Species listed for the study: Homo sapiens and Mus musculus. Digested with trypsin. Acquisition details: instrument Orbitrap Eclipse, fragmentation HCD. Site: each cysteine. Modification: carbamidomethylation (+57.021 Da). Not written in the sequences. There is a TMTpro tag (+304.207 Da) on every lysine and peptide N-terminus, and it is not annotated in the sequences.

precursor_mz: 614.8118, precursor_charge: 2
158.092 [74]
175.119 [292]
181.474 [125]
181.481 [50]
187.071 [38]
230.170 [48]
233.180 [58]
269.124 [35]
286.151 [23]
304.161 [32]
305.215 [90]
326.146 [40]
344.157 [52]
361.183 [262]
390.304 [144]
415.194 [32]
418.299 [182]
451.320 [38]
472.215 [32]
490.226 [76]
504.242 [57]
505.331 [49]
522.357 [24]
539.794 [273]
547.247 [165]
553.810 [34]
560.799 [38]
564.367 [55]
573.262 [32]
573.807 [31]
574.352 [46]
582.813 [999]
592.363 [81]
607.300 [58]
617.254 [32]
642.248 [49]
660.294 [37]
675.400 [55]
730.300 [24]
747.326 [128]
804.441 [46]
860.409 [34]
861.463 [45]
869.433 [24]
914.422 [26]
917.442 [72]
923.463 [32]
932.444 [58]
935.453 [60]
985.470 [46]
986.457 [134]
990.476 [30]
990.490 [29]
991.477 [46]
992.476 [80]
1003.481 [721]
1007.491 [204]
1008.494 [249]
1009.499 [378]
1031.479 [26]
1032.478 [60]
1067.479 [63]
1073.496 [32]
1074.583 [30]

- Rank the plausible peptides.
    ISSM[+15.9949]EGER, 99%

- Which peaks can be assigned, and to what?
  158.092 = y1-NH3; 175.119 = y1; 286.151 = y2-H2O; 304.161 = y2; 305.215 = intact tag; 344.157 = y3-NH3; 361.183 = y3; 390.304 = a1; 418.299 = b1; 472.215 = y4-H2O; 490.226 = y4; 505.331 = b2; 564.367 = a3; 573.262 = y5-CH4SO; 574.352 = b3-H2O; 582.813 = p-CH4SO(2+); 592.363 = b3; 660.294 = y6-CH4SO; 675.400 = b4-CH4SO; 747.326 = y7-CH4SO; 804.441 = b5-CH4SO; 861.463 = b6-CH4SO

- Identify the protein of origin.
  Serine/threonine-protein kinase mTOR (MTOR, P42345, Homo sapiens), residues 274 to 281 (shared; other genes: 1).

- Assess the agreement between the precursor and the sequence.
  The mass error is 0.0 ppm, as the calculated m/z is 614.8118.